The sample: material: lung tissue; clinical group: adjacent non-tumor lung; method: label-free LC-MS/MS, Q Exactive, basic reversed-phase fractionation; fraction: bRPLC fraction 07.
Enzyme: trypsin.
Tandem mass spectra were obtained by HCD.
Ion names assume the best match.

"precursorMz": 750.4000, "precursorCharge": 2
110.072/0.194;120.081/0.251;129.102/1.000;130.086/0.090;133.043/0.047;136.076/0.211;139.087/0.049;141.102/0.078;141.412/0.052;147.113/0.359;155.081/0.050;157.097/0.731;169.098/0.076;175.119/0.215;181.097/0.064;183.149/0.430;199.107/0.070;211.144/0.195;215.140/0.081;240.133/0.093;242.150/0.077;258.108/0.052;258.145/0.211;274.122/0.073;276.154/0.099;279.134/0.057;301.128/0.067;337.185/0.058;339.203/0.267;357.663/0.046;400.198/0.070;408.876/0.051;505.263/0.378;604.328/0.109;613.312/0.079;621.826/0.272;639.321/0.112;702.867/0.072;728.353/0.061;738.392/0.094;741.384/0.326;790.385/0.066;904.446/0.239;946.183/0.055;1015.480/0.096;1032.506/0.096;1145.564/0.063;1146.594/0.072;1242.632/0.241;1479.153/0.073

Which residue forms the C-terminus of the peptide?
Lysine [K].

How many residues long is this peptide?
Its length is 12 residues.

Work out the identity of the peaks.
110.072 is imm. H, 129.102 is a1, 130.086 is y1-17, 136.076 is imm. Y, 147.113 is y1, 157.097 is b1, 181.097 is internal TP-18, 183.149 is internal PL-28, 199.107 is internal TP, 211.144 is internal PL, 240.133 is b2-18, 242.150 is internal LQ, 258.108 is internal QE, 258.145 is b2, 276.154 is y2, 301.128 is internal YH, 337.185 is b3-18, 339.203 is internal PLQ, 400.198 is internal YHV, 505.263 is y4, 604.328 is y5, 613.312 is y10-17(2+), 621.826 is y10(2+), 639.321 is internal PLQYH, 738.392 is internal PLQYHV, 741.384 is y6, 904.446 is y7, 1015.480 is y8-17, 1032.506 is y8, 1242.632 is y10

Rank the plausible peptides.
[Carbamyl]-LTPLQYHVTQEK (prob. 99%)

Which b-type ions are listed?
b1 and b2.

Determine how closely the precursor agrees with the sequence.
Theoretical m/z = 750.3963, thus error = +5.0 ppm.